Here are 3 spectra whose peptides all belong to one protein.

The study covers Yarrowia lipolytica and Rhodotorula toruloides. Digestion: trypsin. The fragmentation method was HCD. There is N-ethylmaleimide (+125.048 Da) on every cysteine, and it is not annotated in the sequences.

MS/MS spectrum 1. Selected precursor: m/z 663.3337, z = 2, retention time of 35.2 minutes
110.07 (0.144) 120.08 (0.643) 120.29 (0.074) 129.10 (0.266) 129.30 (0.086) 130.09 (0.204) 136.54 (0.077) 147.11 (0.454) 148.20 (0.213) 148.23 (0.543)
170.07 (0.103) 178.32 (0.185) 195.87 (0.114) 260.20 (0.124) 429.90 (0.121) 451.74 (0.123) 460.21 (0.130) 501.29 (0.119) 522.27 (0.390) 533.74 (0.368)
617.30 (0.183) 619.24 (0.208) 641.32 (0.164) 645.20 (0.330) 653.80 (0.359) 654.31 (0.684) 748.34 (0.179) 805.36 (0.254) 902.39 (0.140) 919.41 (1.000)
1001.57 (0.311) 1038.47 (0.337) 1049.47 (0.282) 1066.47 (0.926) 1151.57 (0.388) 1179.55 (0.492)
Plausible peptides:
1. RGNTSTMGNFIK (99%)
What each peak is: [(120.08, "immonium F"), (129.10, "y_1-H2O"), (130.09, "y_1-NH3"), (147.11, "y_1"), (260.20, "y_2"), (460.21, "b_9++"), (533.74, "b_10++"), (617.30, "b_6"), (748.34, "b_7"), (805.36, "b_8"), (919.41, "b_9"), (1038.47, "a_10"), (1066.47, "b_10"), (1151.57, "a_11"), (1179.55, "b_11")]

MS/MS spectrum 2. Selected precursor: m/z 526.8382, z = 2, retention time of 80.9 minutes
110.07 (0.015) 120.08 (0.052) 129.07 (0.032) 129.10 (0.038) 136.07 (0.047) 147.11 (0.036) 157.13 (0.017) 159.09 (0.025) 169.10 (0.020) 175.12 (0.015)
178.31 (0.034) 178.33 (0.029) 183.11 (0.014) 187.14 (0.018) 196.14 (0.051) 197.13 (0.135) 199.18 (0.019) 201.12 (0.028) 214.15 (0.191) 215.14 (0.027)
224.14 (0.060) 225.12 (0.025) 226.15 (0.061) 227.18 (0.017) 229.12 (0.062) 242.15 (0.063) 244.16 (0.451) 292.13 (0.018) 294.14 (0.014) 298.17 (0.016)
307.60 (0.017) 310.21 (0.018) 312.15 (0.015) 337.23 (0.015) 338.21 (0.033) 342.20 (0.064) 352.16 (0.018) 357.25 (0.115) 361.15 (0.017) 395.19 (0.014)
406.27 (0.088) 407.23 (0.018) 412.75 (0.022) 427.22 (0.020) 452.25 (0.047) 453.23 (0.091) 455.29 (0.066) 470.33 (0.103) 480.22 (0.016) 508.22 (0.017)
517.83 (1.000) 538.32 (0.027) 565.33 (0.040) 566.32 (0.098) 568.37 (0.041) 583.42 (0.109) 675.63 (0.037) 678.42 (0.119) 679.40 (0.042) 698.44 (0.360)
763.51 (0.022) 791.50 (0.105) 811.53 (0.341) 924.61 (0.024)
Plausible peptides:
1. QIIDILLPK (99%)
What each peak is: [(129.10, "y_1-H2O"), (147.11, "y_1"), (199.18, "internal II-CO"), (201.12, "internal ID-CO"), (214.15, "a_2"), (224.14, "b_2-H2O"), (225.12, "b_2-NH3"), (226.15, "y_2-H2O"), (227.18, "internal II"), (229.12, "internal ID"), (242.15, "b_2"), (244.16, "y_2"), (337.23, "b_3-H2O"), (338.21, "b_3-NH3"), (342.20, "internal IID"), (357.25, "y_3"), (406.27, "y_7++"), (452.25, "b_4-H2O"), (453.23, "b_4-NH3"), (455.29, "internal IIDI"), (470.33, "y_4"), (517.83, "prec-H2O++"), (565.33, "b_5-H2O"), (566.32, "b_5-NH3"), (583.42, "y_5"), (678.42, "b_6-H2O"), (679.40, "b_6-NH3"), (698.44, "y_6"), (791.50, "b_7-H2O"), (811.53, "y_7"), (924.61, "y_8")]

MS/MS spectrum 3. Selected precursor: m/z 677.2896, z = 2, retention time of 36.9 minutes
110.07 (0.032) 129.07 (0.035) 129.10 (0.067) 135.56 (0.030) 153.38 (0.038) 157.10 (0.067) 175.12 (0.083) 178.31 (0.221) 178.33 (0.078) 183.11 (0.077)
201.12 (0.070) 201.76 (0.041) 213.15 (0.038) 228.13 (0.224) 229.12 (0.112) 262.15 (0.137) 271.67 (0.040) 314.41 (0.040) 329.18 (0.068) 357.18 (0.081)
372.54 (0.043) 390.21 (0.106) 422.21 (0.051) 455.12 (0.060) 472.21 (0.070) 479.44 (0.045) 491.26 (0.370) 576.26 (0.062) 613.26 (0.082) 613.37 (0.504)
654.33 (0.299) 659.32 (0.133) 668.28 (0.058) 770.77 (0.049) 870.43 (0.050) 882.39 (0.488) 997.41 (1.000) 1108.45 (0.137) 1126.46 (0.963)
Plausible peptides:
1. AGVEDCYTQSR (99%)
What each peak is: [(129.07, "b_2"), (175.12, "y_1"), (201.12, "internal VE-CO"), (228.13, "b_3"), (229.12, "internal VE"), (262.15, "y_2"), (329.18, "a_4"), (357.18, "b_4"), (390.21, "y_3"), (472.21, "b_5"), (491.26, "y_4"), (613.26, "y_9++"), (654.33, "y_5"), (668.28, "prec-H2O++"), (882.39, "y_6"), (997.41, "y_7"), (1108.45, "y_8-H2O"), (1126.46, "y_8")]

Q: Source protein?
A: Small ribosomal subunit protein uS5 (FGENESH: predicted gene_3.548, A0A061AXW8, Rhodotorula toruloides).

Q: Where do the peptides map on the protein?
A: QIIDILLPK (70-78), AGVEDCYTQSR (194-204), RGNTSTMGNFIK (204-215).

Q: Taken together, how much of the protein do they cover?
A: 12% coverage, from 31 of 258 residues.